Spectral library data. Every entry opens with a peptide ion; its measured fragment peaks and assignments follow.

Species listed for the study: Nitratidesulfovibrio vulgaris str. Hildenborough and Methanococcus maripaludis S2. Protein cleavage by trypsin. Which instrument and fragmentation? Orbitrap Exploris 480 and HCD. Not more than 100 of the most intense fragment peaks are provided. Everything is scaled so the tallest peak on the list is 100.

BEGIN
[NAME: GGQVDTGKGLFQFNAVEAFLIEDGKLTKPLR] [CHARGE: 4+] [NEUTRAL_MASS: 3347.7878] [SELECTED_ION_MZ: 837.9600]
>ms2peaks
101.071 / 42% <immonium Q>
102.055 / 9% <immonium E>
104.053 / 20%
115.050 / 13% <b2>
120.081 / 60% <immonium F>
129.102 / 30%
132.077 / 8%
136.076 / 10%
147.113 / 14%
175.119 / 9% <y1>
186.088 / 8%
188.074 / 8%
217.137 / 10%
233.096 / 35%
233.166 / 29%
243.109 / 48% <b3>
261.091 / 81%
261.160 / 49%
342.179 / 10% <b4>
346.140 / 12%
385.259 / 15% <y3>
389.241 / 17%
392.201 / 20%
408.159 / 28%
477.177 / 9%
495.191 / 10%
502.324 / 8%
558.259 / 8% <b6>
574.288 / 9%
606.217 / 11%
617.356 / 12%
624.233 / 8%
635.389 / 12% <y11(2+)>
661.325 / 8%
691.927 / 13% <y12(2+)>
704.382 / 51%
708.356 / 8%
708.836 / 14%
727.481 / 8% <y6>
730.357 / 17%
730.863 / 80%
760.878 / 20% <b15(2+)>
765.468 / 17% <y13(2+)>
765.957 / 16%
800.974 / 34% <y14(2+)>
810.322 / 9%
828.923 / 13%
829.402 / 27%
832.432 / 9%
847.442 / 9%
865.501 / 60% <y15(2+)>
867.447 / 86%
879.065 / 11%
879.269 / 10%
879.462 / 8%
888.488 / 9%
912.605 / 14% <y8>
913.445 / 15%
915.032 / 41% <y16(2+)>
931.528 / 16%
950.550 / 26% <y17(2+)>
959.524 / 11%
964.873 / 9% <y26(3+)>
965.514 / 9%
966.500 / 15%
967.503 / 24%
968.501 / 35%
970.491 / 10%
997.535 / 10%
1003.215 / 20% <y27(3+)>
1003.543 / 40% <y27(3+) M+1>
1007.576 / 29% <y18(2+)>
1027.629 / 10% <y9>
1036.240 / 9% <y28(3+)>
1036.568 / 32%
1053.528 / 100%
1060.548 / 15% <b11>
1081.120 / 20% <y19(2+)>
1081.600 / 38%
1082.551 / 19%
1145.639 / 10%
1156.667 / 22% <y10>
1157.689 / 12%
1167.572 / 8%
1168.575 / 26%
1169.577 / 36%
1170.579 / 41% <b12-H2O>
1182.569 / 45%
1188.602 / 11% <b12>
1218.655 / 8% <y21(2+)>
1219.183 / 10%
1269.589 / 69%
1281.653 / 9%
1282.666 / 15%
1283.658 / 16%
1303.720 / 8% <y23(2+)>
1413.698 / 10%
1414.708 / 21%
1416.667 / 61%
1545.732 / 8%
END
How sure: 0.99

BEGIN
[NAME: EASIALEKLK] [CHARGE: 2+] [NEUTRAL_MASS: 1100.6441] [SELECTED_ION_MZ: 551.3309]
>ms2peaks
101.072 / 4%
102.056 / 8% <a1>
129.102 / 23% <y1-H2O>
130.087 / 6% <y1-NH3>
136.077 / 5%
143.118 / 16%
147.113 / 15% <y1>
155.082 / 10%
155.118 / 5%
171.113 / 20%
173.075 / 4%
173.092 / 30% <a2>
173.129 / 95%
173.148 / 3%
175.120 / 6%
181.099 / 3%
183.077 / 14% <b2-H2O>
185.130 / 5%
200.105 / 6%
201.088 / 22% <b2>
201.124 / 40%
216.099 / 6%
218.114 / 6%
240.135 / 7%
242.115 / 3%
242.153 / 3%
242.187 / 4% <y2-H2O>
252.099 / 6%
254.151 / 5% <internal ASI-H2O>
258.147 / 5%
260.197 / 21% <y2>
270.109 / 23% <b3-H2O>
270.184 / 4%
272.161 / 9% <internal ASI>
288.119 / 15% <b3>
292.130 / 26%
300.193 / 7%
314.173 / 6% <internal ALE>
334.177 / 3%
337.188 / 12%
353.219 / 4% <internal LEK-H2O>
355.199 / 18%
365.185 / 5%
371.230 / 11% <internal LEK>
373.211 / 3%
383.193 / 19% <b4-H2O>
388.295 / 13% <y3>
405.217 / 6%
408.277 / 3%
442.272 / 6%
451.294 / 14% <y8(2+)>
454.233 / 12% <b5-H2O>
462.235 / 4%
474.756 / 3%
475.276 / 3%
482.766 / 4%
483.266 / 14%
483.768 / 24%
484.261 / 16%
486.813 / 5% <y9(2+)>
499.324 / 3% <y4-H2O>
517.338 / 20% <y4>
532.282 / 4%
533.317 / 3%
533.824 / 3%
540.288 / 5%
540.793 / 10%
542.325 / 33% <parent-H2O(2+)>
555.353 / 11%
573.795 / 3%
582.309 / 3%
588.381 / 4%
590.817 / 4%
591.312 / 10%
630.418 / 36% <y5>
640.347 / 4%
640.862 / 3%
641.347 / 6%
667.358 / 7%
668.349 / 14%
669.363 / 8%
676.374 / 4%
676.870 / 8%
683.451 / 3% <y6-H2O>
701.302 / 4%
701.458 / 100% <y6>
755.469 / 4%
767.432 / 3%
801.488 / 3%
814.542 / 19% <y7>
868.482 / 5%
901.574 / 29% <y8>
937.549 / 3% <b9-H2O>
949.515 / 3%
964.513 / 10%
965.524 / 30%
966.527 / 39%
972.631 / 3%
1079.578 / 6%
1080.581 / 8%
END
How sure: 0.99

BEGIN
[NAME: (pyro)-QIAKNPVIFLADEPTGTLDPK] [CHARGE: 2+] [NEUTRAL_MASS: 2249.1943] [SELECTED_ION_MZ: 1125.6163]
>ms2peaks
110.072 / 4%
120.082 / 4% <immonium F>
125.128 / 4%
129.103 / 45% <y1-H2O>
136.077 / 4%
147.113 / 8% <y1>
169.134 / 3%
175.119 / 5%
197.130 / 3% <a2>
200.140 / 20% <internal AK>
208.110 / 3%
226.156 / 11% <y2-H2O>
244.167 / 100% <y2>
254.151 / 11%
272.163 / 3%
311.173 / 6% <internal NPV>
331.222 / 3%
359.195 / 6% <y3>
371.231 / 11%
374.247 / 5% <internal IFL>
423.273 / 3%
424.257 / 24% <b4>
435.173 / 6%
439.275 / 4%
466.306 / 4%
472.275 / 3% <y4>
484.312 / 6%
493.280 / 3%
510.305 / 4% <a5>
518.300 / 3%
520.289 / 20% <b5-H2O>
521.276 / 17% <b5-NH3>
538.301 / 50% <b5>
585.290 / 21% <internal PTGTLD>
613.379 / 5%
618.330 / 3% <b6-NH3>
630.353 / 6% <y6>
631.384 / 6%
635.349 / 4% <b6>
651.383 / 3%
689.396 / 3%
700.377 / 3%
706.429 / 5% <a7>
714.335 / 4%
715.426 / 3%
717.402 / 10% <b7-NH3>
718.396 / 5%
734.423 / 16% <b7>
756.436 / 4%
760.424 / 3% <b14(2+)>
794.446 / 4%
799.441 / 5% <y15-H2O(2+)>
817.450 / 4%
819.505 / 4%
828.450 / 23% <y8>
830.492 / 6% <b8-NH3>
847.510 / 24% <b8>
860.421 / 5%
885.477 / 6%
900.401 / 8%
909.465 / 4%
957.496 / 14% <y9>
959.493 / 4%
961.486 / 5%
978.543 / 3%
994.575 / 9% <b9>
999.536 / 4%
1013.482 / 8%
1014.043 / 3%
1060.537 / 4%
1072.519 / 12% <y10>
1094.572 / 3%
1107.671 / 9% <b10>
1116.588 / 4% <parent-H2O(2+)>
1117.090 / 13% <parent-NH3(2+)>
1136.593 / 3%
1143.555 / 20% <y11>
1160.556 / 13%
1178.699 / 3% <b11>
1233.652 / 30%
1235.642 / 6%
1256.640 / 15% <y12>
1273.623 / 5%
1293.720 / 6% <b12>
1294.733 / 6% <b12 M+1>
1334.703 / 13%
1403.714 / 28% <y13>
1422.775 / 6% <b13>
1469.760 / 11%
1490.788 / 6%
1491.790 / 7%
1516.797 / 12% <y14>
1619.838 / 4%
1620.830 / 5%
1712.929 / 14% <y16>
1713.908 / 16%
1826.956 / 3% <y17>
2007.047 / 9% <b19>
2008.050 / 15% <b19 M+1>
2009.082 / 6% <y19-NH3>
END
How sure: 0.99

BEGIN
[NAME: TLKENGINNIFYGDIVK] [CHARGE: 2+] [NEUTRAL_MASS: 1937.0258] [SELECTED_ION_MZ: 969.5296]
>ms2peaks
101.071 / 6%
107.672 / 5%
107.729 / 10%
110.072 / 9%
120.081 / 16% <immonium F>
129.102 / 100% <y1-H2O>
130.087 / 10% <y1-NH3>
136.076 / 13% <immonium Y>
143.118 / 6%
147.113 / 23% <y1>
173.129 / 5%
175.120 / 10%
187.144 / 19% <a2>
215.140 / 11% <b2>
218.152 / 5%
225.099 / 9%
231.099 / 11%
233.129 / 27%
240.135 / 6%
244.095 / 7% <internal EN>
246.182 / 14% <y2>
261.124 / 11%
315.129 / 5%
338.184 / 6%
348.156 / 6%
359.267 / 8% <y3>
454.266 / 9% <b4-H2O>
472.280 / 21% <b4>
483.189 / 6% <internal FYGD>
531.318 / 19% <y5>
542.296 / 8%
586.320 / 10% <b5>
643.328 / 5%
694.383 / 20% <y6>
717.387 / 6%
733.384 / 8%
790.391 / 9% <b14(2+)>
791.334 / 7%
804.383 / 6%
804.886 / 7%
821.419 / 8%
838.424 / 11% <b15-NH3(2+)>
841.452 / 29% <y7>
842.441 / 8%
848.373 / 12%
853.944 / 9% <y15-NH3(2+)>
856.427 / 10%
862.456 / 41% <y15(2+)>
864.428 / 21%
866.429 / 7%
870.469 / 7% <b8>
875.425 / 6%
898.415 / 6%
903.429 / 6%
904.989 / 7%
905.473 / 6%
919.010 / 5% <y16(2+)>
928.453 / 8%
935.465 / 5%
937.448 / 7%
941.533 / 9%
947.491 / 9%
951.492 / 9%
952.482 / 12%
954.520 / 6% <y8>
955.534 / 6%
957.453 / 6%
960.004 / 5%
960.509 / 24% <parent-H2O(2+)>
961.014 / 31% <parent-NH3(2+)>
963.145 / 7%
963.494 / 26%
963.812 / 9%
1027.510 / 5%
1068.575 / 9% <y9>
1080.519 / 12%
1093.535 / 6%
1097.582 / 9% <b10>
1110.558 / 19%
1111.565 / 22%
1116.522 / 7%
1157.565 / 5%
1180.570 / 5%
1182.618 / 31% <y10>
1210.607 / 6%
1227.634 / 6% <b11-NH3>
1231.643 / 7%
1295.684 / 8% <y11>
1320.638 / 6%
1323.116 / 15%
1352.731 / 14% <y12>
1353.718 / 7%
1381.643 / 5%
1395.645 / 5%
1404.664 / 11%
1450.710 / 6%
1466.774 / 19% <y13>
1467.758 / 8%
1579.803 / 6% <b14>
1595.798 / 18% <y14>
END
How sure: 0.99

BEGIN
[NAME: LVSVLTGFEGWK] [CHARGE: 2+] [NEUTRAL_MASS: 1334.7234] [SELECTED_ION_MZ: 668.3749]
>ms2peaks
101.071 / 2%
102.056 / 4% <immonium E>
104.053 / 2%
104.167 / 2%
110.072 / 7%
120.081 / 13% <immonium F>
124.847 / 3%
129.103 / 13% <y1-H2O>
130.087 / 2% <y1-NH3>
136.076 / 7%
141.103 / 2%
147.113 / 6% <y1>
157.135 / 3%
159.077 / 2% <internal TG>
159.093 / 9% <immonium W>
159.114 / 12% <internal VS-CO>
173.092 / 2%
175.120 / 4%
185.132 / 2%
185.166 / 90% <a2>
187.089 / 2%
187.108 / 11% <internal VS>
187.143 / 3% <internal LT-CO>
195.089 / 4%
197.129 / 2% <internal LT-H2O>
199.181 / 2%
201.088 / 2%
201.125 / 3%
213.161 / 40% <b2>
215.140 / 4% <internal LT>
227.177 / 3%
229.119 / 2%
268.166 / 5% <internal VSV-H2O>
277.117 / 2% <internal FE>
282.146 / 2%
282.183 / 22% <b3-H2O>
286.178 / 2% <internal VSV>
300.193 / 22% <b3>
324.160 / 2%
331.142 / 5%
333.192 / 5% <y2>
353.258 / 5%
371.267 / 5% <a4>
381.252 / 12% <b4-H2O>
383.232 / 2%
390.216 / 15% <y3>
395.269 / 3%
399.263 / 4% <b4>
401.240 / 3% <internal SVLT>
413.278 / 3%
435.187 / 2% <internal TGFE>
444.227 / 3%
460.236 / 3% <y8-H2O(2+)>
469.247 / 3% <y8(2+)>
494.336 / 2% <b5-H2O>
501.247 / 2% <y4-H2O>
510.254 / 2%
519.257 / 10% <y4>
549.238 / 2%
577.246 / 2%
616.825 / 2%
617.318 / 2%
629.311 / 2%
647.321 / 2%
650.288 / 2%
659.351 / 3%
659.843 / 2%
666.324 / 7% <y5>
678.294 / 2%
682.343 / 3%
716.355 / 2%
718.354 / 2%
723.349 / 35% <y6>
748.370 / 2%
751.396 / 2%
751.907 / 4%
763.387 / 3%
773.371 / 2%
791.387 / 3%
795.432 / 6%
806.391 / 3% <y7-H2O>
807.416 / 2%
808.442 / 2%
817.434 / 2%
824.398 / 62% <y7>
894.499 / 4%
909.462 / 2%
912.533 / 2%
919.475 / 4% <y8-H2O>
920.454 / 2% <y8-NH3>
937.482 / 63% <y8>
949.483 / 2%
977.467 / 2%
1036.551 / 13% <y9>
1105.568 / 6% <y10-H2O>
1123.583 / 100% <y10>
1132.569 / 2%
1133.581 / 2%
1222.658 / 6% <y11>
1232.635 / 2%
END
How sure: 0.99